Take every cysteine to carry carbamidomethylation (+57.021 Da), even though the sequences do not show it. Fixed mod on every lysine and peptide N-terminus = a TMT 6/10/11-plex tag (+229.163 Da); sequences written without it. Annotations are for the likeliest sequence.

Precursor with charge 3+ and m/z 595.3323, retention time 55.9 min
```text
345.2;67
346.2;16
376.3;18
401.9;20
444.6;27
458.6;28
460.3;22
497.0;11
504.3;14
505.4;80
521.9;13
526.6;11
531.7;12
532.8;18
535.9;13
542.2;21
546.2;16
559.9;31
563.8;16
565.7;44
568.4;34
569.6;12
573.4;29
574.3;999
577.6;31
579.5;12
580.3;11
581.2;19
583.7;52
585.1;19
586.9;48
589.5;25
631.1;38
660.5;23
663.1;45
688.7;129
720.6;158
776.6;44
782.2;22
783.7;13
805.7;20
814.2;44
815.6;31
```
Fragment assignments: 345.2 y3, 460.3 y4, 542.2 y9 2+, 401.9 b3 2+, 663.1 b7 2+, 720.6 b8 2+
Sequence: KNTIM(+15.99)FDDIGR (0.98)
Modifications: oxidation on M5
Formula: C72[13C]8H132N18[15N]2O23S
Precursor error: +2.6 ppm
Explained intensity: 14%
Cleavages seen: 4 of 10
Neutral mass: 1782.975 Da
Residues the ladder does not order: K1-N2, I4-D7, I9-R11

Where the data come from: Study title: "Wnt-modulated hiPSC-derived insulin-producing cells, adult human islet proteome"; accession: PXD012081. Taxon: Homo sapiens. Sample conditions: run type: fraction series; material: hiPSC-derived pancreatic endocrine cells and adult pancreatic islets (mixed in TMT pool); extract: basic pH reversed-phase peptide fraction. Protein cleavage by trypsin. Fragmentation was carried out by CID, with Orbitrap Fusion as the instrument. Fragment tolerance: 0.5 m/z.